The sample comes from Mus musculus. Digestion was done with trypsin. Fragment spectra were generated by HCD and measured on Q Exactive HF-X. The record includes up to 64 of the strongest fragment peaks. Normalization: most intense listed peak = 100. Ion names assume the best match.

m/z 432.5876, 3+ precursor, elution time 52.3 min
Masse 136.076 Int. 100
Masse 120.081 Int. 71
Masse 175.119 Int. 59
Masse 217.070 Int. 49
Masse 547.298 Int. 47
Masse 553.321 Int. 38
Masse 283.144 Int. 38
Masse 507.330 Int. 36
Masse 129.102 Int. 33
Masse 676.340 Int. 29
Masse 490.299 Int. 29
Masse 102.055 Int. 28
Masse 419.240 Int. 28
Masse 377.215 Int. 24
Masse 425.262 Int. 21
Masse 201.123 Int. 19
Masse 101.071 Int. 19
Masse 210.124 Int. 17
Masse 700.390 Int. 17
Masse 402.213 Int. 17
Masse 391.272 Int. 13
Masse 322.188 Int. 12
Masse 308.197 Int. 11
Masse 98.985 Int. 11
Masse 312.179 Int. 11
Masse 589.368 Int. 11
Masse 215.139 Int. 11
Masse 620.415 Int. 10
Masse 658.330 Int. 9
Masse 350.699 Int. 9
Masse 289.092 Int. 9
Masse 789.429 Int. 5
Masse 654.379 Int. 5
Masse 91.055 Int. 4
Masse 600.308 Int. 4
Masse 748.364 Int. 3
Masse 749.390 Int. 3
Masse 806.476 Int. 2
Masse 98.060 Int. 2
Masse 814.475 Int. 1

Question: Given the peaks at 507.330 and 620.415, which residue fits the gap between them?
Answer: The spacing of 113.085 matches leucine or isoleucine (L/I), whose residue mass is 113.084.

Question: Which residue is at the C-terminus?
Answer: That is arginine (R).

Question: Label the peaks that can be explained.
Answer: 175.119 (y1 +R) | 322.188 (y2 +F) | 419.240 (y3 +P) | 210.124 (y3(2+)) | 547.298 (y5 +GA) | 676.340 (y6 +E) | 789.429 (y7 +L) | 507.330 (b5) | 620.415 (b6 +L) | 806.476 (b8 +EG) | 402.213 (y3-NH3) | 658.330 (y6-H2O) | 377.215 (b4-NH3) | 490.299 (b5-NH3) | 308.197 (internal-PPL) | 102.055 (E immonium) | 120.081 (F immonium)

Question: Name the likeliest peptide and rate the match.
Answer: KAPPLLEGAPFR
How sure: 0.99